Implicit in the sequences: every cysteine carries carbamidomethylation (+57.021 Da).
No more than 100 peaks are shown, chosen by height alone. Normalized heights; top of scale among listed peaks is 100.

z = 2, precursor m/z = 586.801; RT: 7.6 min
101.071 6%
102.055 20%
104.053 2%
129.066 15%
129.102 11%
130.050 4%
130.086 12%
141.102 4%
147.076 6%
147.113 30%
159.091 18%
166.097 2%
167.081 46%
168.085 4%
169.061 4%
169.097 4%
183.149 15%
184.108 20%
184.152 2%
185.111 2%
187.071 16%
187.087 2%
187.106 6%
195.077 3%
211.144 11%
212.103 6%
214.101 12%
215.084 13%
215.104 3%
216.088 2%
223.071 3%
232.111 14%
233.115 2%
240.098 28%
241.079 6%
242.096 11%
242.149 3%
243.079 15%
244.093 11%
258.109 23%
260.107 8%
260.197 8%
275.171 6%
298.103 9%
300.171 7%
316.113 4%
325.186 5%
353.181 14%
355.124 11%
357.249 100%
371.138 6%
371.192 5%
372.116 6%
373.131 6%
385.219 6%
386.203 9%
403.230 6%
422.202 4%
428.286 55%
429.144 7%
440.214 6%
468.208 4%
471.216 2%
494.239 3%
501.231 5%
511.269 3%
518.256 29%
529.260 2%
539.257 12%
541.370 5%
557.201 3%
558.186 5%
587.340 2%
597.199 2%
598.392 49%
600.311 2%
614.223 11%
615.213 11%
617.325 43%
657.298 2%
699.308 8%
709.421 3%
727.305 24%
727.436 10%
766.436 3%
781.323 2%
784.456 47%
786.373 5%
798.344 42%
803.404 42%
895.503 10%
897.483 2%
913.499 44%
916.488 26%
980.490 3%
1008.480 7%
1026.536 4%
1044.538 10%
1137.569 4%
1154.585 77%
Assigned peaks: 101.071 a1 | 102.055 E immonium | 104.053 M immonium | 129.102 y1-H2O | 130.086 y1-NH3 | 141.102 int(AP-CO) | 147.113 y1 | 169.061 int(EG-H2O) | 169.097 int(AP) | 183.149 int(PI-CO) | 184.152 int(PI-CO) 13C | 187.071 int(EG) | 211.144 int(PI) | 232.111 a2 | 233.115 a2 13C | 242.096 b2-H2O | 242.149 int(GIA) | 243.079 b2-NH3 | 244.093 int(GEG) | 260.107 b2 | 260.197 y2 | 298.103 int(EGE-H2O) | 316.113 int(EGE) | 357.249 y3 | 371.138 b3-H2O | 371.192 int(EGIA) | 428.286 y4 | 429.144 b4-NH3 | 541.370 y5 | 557.201 b5-H2O | 558.186 b5-NH3 | 598.392 y6 | 614.223 b6-H2O | 615.213 b6-NH3 | 709.421 y7-H2O | 727.305 b7-H2O | 727.436 y7 | 784.456 y8 | 798.344 b8-H2O | 913.499 y9 | 1008.480 b10-H2O | 1026.536 y10-H2O | 1044.538 y10
Candidates: {"QMEGEGIAPIK": 0.99}
Chemical formula: C50H85N13O17S
Bonds covered: 10 of 10
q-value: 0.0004
Measured neutral mass: 1171.587 Da
Residues the ladder does not order: none

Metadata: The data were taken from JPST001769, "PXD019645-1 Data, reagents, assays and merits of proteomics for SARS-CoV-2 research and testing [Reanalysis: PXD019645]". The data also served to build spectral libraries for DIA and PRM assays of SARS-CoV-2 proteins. The proteins underwent trypsin digestion. The spectra were recorded on Orbitrap Fusion Lumos.